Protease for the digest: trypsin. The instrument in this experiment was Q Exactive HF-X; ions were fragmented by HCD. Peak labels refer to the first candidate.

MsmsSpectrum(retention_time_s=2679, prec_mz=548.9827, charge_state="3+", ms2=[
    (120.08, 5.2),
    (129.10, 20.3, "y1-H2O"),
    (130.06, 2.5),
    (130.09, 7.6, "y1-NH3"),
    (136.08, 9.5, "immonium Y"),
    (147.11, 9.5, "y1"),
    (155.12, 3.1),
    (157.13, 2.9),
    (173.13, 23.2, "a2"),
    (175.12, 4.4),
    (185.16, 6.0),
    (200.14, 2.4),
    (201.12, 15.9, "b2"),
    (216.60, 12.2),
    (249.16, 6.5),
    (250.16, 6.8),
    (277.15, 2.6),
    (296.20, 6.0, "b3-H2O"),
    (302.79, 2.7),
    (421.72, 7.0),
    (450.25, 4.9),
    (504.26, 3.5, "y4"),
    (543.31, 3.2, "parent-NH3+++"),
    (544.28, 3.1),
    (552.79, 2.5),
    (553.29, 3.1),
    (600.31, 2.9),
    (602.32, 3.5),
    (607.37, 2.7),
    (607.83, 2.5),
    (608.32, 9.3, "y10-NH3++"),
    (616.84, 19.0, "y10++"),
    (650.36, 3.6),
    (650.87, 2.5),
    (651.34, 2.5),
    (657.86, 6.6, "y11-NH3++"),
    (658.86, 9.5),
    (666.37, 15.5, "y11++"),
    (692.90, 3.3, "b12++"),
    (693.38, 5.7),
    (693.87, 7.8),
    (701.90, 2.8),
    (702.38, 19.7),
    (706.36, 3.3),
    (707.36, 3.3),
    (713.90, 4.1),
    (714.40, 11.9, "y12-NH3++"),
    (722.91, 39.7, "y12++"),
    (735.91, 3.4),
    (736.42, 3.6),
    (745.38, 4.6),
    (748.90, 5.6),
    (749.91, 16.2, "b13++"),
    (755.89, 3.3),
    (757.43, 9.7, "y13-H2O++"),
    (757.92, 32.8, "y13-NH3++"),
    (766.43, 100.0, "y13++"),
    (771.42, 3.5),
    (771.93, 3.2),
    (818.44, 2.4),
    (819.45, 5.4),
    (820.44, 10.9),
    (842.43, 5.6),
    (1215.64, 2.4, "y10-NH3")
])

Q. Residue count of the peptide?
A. The peptide is 14 residues long.

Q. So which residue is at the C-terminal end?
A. Lysine (K)

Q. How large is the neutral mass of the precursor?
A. Using (m/z − 1.00728) × 3, the mass is 1643.926 Da.

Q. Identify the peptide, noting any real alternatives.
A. LSIVPVRRGYWGNK
Confidence in the match: high

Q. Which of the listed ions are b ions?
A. b2, b12 and b13.

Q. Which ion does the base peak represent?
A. The ion y13++ gives the peak at m/z 766.43; it corresponds to the last 13 residues (SIVPVRRGYWGNK), charge 2+.

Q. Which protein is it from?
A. Small ribosomal subunit protein uS5 (Rps2, P25444), residues 160 to 173.

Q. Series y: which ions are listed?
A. y1, y4, y10, y11, y12 and y13.